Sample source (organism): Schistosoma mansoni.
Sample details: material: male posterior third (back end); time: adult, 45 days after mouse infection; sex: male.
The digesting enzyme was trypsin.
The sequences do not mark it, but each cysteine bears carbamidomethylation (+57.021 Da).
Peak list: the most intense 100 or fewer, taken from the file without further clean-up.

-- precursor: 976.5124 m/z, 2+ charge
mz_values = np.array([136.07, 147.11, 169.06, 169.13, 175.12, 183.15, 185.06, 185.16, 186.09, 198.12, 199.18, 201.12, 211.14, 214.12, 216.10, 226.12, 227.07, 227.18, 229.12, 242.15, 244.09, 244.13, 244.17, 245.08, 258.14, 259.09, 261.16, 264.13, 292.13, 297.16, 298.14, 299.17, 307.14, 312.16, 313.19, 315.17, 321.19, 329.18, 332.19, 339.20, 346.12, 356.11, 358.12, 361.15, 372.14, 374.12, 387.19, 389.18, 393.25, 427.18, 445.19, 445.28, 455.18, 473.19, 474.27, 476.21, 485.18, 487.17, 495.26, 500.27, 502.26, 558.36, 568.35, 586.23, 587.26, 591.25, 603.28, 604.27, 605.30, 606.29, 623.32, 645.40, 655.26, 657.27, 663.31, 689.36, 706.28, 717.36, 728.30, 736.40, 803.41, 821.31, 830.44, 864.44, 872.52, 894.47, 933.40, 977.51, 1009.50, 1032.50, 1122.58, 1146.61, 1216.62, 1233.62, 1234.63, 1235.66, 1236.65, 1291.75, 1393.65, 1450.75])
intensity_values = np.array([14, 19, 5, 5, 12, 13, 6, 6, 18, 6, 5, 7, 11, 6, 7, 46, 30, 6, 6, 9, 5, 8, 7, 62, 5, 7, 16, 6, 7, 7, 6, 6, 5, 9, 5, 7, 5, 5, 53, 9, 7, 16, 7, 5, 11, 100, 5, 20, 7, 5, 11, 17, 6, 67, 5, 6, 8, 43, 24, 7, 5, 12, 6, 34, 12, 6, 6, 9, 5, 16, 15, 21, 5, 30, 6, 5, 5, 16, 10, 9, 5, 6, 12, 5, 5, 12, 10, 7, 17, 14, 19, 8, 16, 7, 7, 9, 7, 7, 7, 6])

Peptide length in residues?
17 residues long.

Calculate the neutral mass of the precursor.
Applying (m/z − 1.00728) × 2 yields 1951.010 Da.

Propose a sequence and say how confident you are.
LPQYSQLLDSAIQYANK (secure)

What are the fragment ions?
y1 (147.11); a2 (183.15); b2 (211.14); y2-NH3 (244.13); y2 (261.16); AIQ internal (313.19); y3-NH3 (315.17); b3-H2O (321.19); SQL internal (329.18); y3 (332.19); b3 (339.20); LDSA internal (387.19); PQY internal (389.18); a4 (474.27); PQYS internal (476.21); y4 (495.26); b4 (502.26); PQYSQ internal (604.27); y5-NH3 (606.29); y5 (623.32); a6 (689.36); b6 (717.36); y6 (736.40); b7 (830.44); y8 (894.47); y9 (1009.50); y10 (1122.58); b11 (1216.62); y11 (1235.66); y11+i (1236.65); y13 (1450.75)

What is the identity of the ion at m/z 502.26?
At m/z 502.26 the ion is b4, which denotes the first 4 residues (LPQY), charge 1+.

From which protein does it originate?
Transaldolase (G4LZK0), residues 45 to 61.

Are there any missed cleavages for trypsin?
The peptide contains none.

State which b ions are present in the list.
b2, b3, b4, b6, b7 and b11.